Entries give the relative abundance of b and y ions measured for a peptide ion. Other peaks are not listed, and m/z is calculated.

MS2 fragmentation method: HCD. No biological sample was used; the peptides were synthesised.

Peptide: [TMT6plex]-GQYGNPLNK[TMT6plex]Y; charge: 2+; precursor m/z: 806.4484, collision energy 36
287.1917:19% b1
415.2502:42% b2
539.3391:22% y2
578.3136:22% b3
635.3350:25% b4
653.3820:38% y3
715.9114:18% b9++
749.3780:100% b5
766.4661:6% y4
846.4307:12% b6
863.5188:76% y5
959.5148:20% b7
977.5618:10% y6
1034.5833:19% y7
1073.5577:18% b8
1197.6465:11% y8
1325.7051:3% y9

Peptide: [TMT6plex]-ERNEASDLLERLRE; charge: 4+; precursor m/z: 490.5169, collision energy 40
148.0604:1% y1
258.1606:7% b2++
287.1770:9% y4++
304.1616:2% y2
315.1821:3% b3++
351.6983:1% y5++
359.2128:4% b1
379.7034:8% b4++
408.2403:2% y6++
415.2219:3% b5++
417.2456:6% y3
464.7823:34% y7++
514.9406:3% b11+++
516.2514:100% b7++
522.2958:4% y8++
534.2849:2% y13+++
552.6353:1% b12+++
565.8118:11% y9++
572.7935:12% b8++
601.3304:12% y10++
629.3354:2% b9++
665.8517:2% y11++
693.8568:1% b10++
722.8732:1% y12++
1031.4955:1% b7

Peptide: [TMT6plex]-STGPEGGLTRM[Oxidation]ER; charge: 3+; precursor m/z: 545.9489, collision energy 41
175.1190:73% y1
304.1616:8% y2
317.2022:13% b1
418.2499:13% b2
451.1969:1% y3
468.2400:5% y8++
475.2714:100% b3
572.3242:2% b4
581.2877:2% y10++
593.3249:10% b10++
607.2980:2% y4
609.7984:3% y11++
660.3223:2% y12++
701.3668:27% b5
731.3639:3% b12++
758.3882:10% b6
815.4097:34% b7
928.4937:6% b8
1029.5414:4% b9

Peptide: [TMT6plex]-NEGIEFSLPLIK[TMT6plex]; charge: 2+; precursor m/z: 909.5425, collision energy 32
344.2131:16% b1
376.2757:61% y1
473.2557:33% b2
489.3598:22% y2
530.2772:16% b3
602.4438:3% y3
643.3613:27% b4
699.4966:100% y4
772.4039:35% b5
812.5807:13% y5
899.6127:19% y6
919.4723:22% b6
1006.5043:33% b7
1046.6812:19% y7
1119.5884:49% b8
1175.7238:18% y8
1216.6411:2% b9
1288.8077:3% y9
1329.7252:13% b10
1345.8292:14% y10
1442.8092:12% b11
1474.8718:5% y11

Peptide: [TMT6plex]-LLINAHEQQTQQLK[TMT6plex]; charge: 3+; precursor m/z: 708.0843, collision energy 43
343.2543:50% b1
376.2757:76% y1
446.2843:25% b6++
456.3383:67% b2
489.3598:42% y2
510.8056:29% b7++
551.8245:1% y7++
569.4224:48% b3
574.8349:14% b8++
617.4184:22% y3
638.8642:4% b9++
683.4653:100% b4
689.3880:1% b10++
745.4769:11% y4
754.5024:87% b5
846.5247:13% y5
891.5613:7% b6
974.5832:4% y6
1020.6039:3% b7
1102.6418:2% y7
1148.6625:1% b8
1231.6843:2% y8

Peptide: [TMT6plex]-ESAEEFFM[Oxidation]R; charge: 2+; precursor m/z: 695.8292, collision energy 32
175.1190:49% y1
322.1544:2% y2
359.2128:39% b1
446.2448:14% b2
469.2228:1% y3
517.2819:17% b3
616.2912:12% y4
646.3245:59% b4
745.3338:6% y5
775.3671:100% b5
874.3763:2% y6
922.4355:75% b6
945.4135:3% y7
1032.4456:9% y8
1069.5039:38% b7
1216.5393:5% b8

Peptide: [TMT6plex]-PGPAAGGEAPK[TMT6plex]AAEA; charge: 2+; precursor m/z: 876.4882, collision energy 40
327.2230:4% b1
384.2444:47% b2
481.2972:3% b3
552.3343:32% b4
623.3714:25% b5
680.3929:11% b6
696.4060:22% b11++
718.4297:18% y5
731.9246:9% b12++
737.4144:12% b7
767.4431:6% b13++
815.4824:100% y6
831.9644:6% b14++
866.4570:50% b8
886.5195:27% y7
937.4941:27% b9
1015.5621:3% y8
1034.5469:2% b10
1129.6051:15% y10
1200.6422:7% y11
1368.7321:3% y13